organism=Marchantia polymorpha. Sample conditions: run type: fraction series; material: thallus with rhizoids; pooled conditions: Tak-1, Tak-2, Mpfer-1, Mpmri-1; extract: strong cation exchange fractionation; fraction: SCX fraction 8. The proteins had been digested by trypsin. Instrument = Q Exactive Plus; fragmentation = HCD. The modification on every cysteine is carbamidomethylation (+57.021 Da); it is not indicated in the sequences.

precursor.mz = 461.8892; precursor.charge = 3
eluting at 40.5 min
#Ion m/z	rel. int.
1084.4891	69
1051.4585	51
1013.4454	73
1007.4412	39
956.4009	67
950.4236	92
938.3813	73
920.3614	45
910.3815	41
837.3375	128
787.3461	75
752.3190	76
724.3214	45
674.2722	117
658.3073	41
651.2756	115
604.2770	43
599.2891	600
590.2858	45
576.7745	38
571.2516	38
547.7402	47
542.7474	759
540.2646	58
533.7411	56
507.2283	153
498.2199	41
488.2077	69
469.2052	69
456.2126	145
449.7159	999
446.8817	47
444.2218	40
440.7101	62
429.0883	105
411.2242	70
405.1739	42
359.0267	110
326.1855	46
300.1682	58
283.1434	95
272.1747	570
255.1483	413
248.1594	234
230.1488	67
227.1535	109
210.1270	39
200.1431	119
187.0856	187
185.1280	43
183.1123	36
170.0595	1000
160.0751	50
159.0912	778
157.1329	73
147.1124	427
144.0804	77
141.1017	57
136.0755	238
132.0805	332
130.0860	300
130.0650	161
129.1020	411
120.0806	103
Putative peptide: WIADSRDEYTK
Chance of being right: 99%
Modifications: none; Elemental formula: C61H90N16O21; Monoisotopic mass: 1382.6466 Da; Measured neutral mass: 1382.646 Da; Residues the ladder does not order: S5-D7
Matched peaks: {"147.1124": "y1 +K", "248.1594": "y2 +T", "411.2242": "y3 +Y", "540.2646": "y4 +E", "449.7159": "y7^2 +SRD", "1013.4454": "y8 +D", "507.2283": "y8^2", "1084.4891": "y9 +A", "542.7474": "y9^2", "599.2891": "y10^2 +I", "300.1682": "b2 +WI", "129.1020": "y1-H2O", "130.0860": "y1-NH3", "230.1488": "y2-H2O", "440.7101": "y7-H2O^2", "498.2199": "y8-H2O^2", "533.7411": "y9-H2O^2", "590.2858": "y10-H2O^2", "956.4009": "b8-NH3", "272.1747": "a2", "456.2126": "precursor-NH3^3", "157.1329": "int. IA-CO", "185.1280": "int. IA", "488.2077": "int. SRDE", "136.0755": "immonium Y", "159.0912": "immonium W"}